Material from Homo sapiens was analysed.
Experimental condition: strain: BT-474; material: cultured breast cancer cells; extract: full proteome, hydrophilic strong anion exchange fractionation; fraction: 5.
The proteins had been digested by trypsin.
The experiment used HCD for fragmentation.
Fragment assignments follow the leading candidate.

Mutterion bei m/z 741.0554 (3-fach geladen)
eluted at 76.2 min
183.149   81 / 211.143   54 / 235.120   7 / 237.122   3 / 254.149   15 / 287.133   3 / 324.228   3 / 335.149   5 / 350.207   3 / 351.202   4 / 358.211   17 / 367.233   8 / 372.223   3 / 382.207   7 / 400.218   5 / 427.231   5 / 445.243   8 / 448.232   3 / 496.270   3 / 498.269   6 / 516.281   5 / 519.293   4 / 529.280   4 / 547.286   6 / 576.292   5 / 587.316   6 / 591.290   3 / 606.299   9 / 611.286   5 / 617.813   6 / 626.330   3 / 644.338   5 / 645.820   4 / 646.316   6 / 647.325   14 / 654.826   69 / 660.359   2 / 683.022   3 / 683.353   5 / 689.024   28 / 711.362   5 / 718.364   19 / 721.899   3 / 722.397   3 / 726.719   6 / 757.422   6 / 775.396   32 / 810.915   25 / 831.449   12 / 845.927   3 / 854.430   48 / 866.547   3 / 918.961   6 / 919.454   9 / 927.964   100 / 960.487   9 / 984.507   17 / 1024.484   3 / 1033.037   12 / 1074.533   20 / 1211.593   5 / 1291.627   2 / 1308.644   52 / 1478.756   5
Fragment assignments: 183.15 = int(PI-28) | 211.14 = int(PI) | 235.12 = int(PH) | 254.15 = b2 | 287.13 = int(SAAG) | 335.15 = y2 | 358.21 = int(PIF) | 367.23 = b3 | 445.24 = int(PIFS) | 448.23 = y3 | 516.28 = int(PIFSA) | 576.29 = y4 | 587.32 = int(PIFSAA) | 591.29 = int(PHNEI) | 606.30 = y10^2 | 645.82 = y11-18^2 | 646.32 = y11-17^2 | 647.33 = y5 | 654.83 = y11^2 | 689.02 = y19^3 | 711.36 = y12^2 | 718.36 = y6 | 775.40 = y14^2 | 810.92 = y15^2 | 831.45 = y7 | 854.43 = y16^2 | 918.96 = y17-18^2 | 919.45 = y17-17^2 | 927.96 = y17^2 | 960.49 = y8 | 984.51 = y18^2 | 1033.04 = y19^2 | 1074.53 = y9 | 1211.59 = y10 | 1291.63 = y11-17 | 1308.64 = y11 | 1478.76 = y13
Candidates:
1. [Carbamyl]-IPIFSAAGLPHNEIAAQIC[Carbamidomethyl]R (0.99)
Chemical formula: C98H157N29O28S; Monoisotopic mass: 2220.1474 Da; Error: -1.3 ppm; Bonds covered: 18 of 19